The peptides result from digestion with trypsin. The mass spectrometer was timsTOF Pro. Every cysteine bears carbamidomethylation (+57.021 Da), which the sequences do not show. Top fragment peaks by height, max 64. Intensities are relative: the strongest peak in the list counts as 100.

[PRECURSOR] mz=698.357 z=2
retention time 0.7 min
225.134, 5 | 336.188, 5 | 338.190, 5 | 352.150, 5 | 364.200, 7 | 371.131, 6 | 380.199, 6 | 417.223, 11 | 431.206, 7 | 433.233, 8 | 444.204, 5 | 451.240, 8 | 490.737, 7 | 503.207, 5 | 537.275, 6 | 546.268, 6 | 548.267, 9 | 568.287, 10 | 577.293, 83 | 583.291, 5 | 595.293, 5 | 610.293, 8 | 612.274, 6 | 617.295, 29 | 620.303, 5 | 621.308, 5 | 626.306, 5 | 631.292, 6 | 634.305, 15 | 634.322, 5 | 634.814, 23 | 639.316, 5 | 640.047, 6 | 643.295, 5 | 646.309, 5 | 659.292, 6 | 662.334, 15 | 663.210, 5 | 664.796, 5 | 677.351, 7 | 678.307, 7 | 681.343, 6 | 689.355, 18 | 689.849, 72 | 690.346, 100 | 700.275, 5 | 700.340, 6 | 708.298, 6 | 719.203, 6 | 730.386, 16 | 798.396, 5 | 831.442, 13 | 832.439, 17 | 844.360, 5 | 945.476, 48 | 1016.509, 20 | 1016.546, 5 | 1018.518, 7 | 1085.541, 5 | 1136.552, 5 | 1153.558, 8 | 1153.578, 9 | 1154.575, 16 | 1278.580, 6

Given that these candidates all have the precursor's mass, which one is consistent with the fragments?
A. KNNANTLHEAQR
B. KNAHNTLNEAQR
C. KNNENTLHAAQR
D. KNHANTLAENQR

The answer is KNHANTLAENQR, option D. Looking at matched b and y ions, we get 3 for A, 8 for B, 3 for C and 12 for D.

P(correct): 0.99
Fragment annotation: b2-H2O (225.134), b3 (380.199), y3 (417.223), b4-H2O (433.233), b4 (451.240), y4 (546.268), b5-NH3 (548.267), y10-H2O 2+ (568.287), y10 2+ (577.293), y5 (617.295), y11 2+ (634.305), p-H2O 2+ (689.355), p-NH3 2+ (689.849), p-NH3 2+ isotope (690.346), y6 (730.386), y7 (831.442), b8-H2O (832.439), y8 (945.476), y9 (1016.509), y10-NH3 (1136.552), y10 (1153.578)